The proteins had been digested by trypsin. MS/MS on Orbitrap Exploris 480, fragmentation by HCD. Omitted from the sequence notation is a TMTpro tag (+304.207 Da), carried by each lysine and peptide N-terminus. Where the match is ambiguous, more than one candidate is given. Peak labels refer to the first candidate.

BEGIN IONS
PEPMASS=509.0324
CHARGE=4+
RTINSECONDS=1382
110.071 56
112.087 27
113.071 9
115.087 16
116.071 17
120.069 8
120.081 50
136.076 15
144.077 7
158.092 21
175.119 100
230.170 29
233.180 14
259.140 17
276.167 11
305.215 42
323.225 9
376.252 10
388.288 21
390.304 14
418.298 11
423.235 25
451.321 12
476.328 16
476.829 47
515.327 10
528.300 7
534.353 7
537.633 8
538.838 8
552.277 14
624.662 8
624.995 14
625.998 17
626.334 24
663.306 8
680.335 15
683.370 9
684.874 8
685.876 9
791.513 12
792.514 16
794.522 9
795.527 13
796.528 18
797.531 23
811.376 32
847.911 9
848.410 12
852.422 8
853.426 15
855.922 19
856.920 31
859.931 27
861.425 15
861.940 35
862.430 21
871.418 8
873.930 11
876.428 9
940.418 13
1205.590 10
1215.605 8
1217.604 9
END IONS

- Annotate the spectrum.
  m/z 175.119: y1+
m/z 120.081: imm. F
m/z 305.215: tag ion
m/z 811.376: y6+
m/z 112.087: imm. R-NH3
m/z 423.235: y3+
m/z 158.092: y1-NH3+
m/z 259.140: y2-NH3+
m/z 680.335: y5+
m/z 552.277: y4+
m/z 940.418: y7+
m/z 276.167: y2+
m/z 376.252: b1+
m/z 515.327: b2-NH3+
m/z 538.838: b4-NH3++
m/z 537.633: b8+++
m/z 663.306: y5-NH3+

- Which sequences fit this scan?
    AREKEMQEFTR [0.99]

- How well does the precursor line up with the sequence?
  Expected m/z 509.0328; deviation -0.8 ppm.